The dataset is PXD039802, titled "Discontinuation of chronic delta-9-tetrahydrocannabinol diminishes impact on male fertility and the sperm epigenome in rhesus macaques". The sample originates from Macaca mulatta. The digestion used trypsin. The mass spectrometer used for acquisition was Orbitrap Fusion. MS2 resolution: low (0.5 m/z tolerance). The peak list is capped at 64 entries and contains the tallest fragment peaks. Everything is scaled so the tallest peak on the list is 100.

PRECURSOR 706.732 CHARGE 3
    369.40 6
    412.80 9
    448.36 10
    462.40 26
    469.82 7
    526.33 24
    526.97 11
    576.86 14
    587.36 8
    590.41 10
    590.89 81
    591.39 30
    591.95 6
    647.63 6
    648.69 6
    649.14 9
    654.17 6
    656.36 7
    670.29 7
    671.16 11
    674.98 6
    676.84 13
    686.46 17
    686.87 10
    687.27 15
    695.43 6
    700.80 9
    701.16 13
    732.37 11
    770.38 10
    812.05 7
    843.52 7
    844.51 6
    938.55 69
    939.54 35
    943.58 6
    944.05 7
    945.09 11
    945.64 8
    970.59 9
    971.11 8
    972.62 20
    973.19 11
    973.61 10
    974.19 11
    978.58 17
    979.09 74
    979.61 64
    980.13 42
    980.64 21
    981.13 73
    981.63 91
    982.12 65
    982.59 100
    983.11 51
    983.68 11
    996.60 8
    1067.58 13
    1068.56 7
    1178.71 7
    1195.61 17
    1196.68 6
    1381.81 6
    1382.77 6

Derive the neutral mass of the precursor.
2117.174 Da, calculated as (m/z − 1.00728) × 3.

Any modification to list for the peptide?
Yes, report a TMTpro tag on the N-terminus, a TMTpro tag on K1 and carbamidomethylation on C9.

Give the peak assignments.
590.89 (b5 2+), 938.55 (y8), 939.54 (y8 13C), 462.40 (b3 2+), 972.62 (b12 2+), 1195.61 (y10), 701.16 (parent-H2O 3+), 1067.58 (y9), 732.37 (b8 2+), 770.38 (y6), 412.80 (b2 2+ or y7-NH3 2+), 649.14 (b12 3+), 1068.56 (y9 13C), 469.82 (y8 2+), 812.05 (b9 2+), 656.36 (y5), 1381.81 (y12), 674.98 (b7 2+), 1382.77 (y12 13C), 1196.68 (y10 13C), 369.40 (b1 2+)

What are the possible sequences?
* [+304.2071]-K[+304.2071]SVQEPANC[+57.0215]HLAR 0.99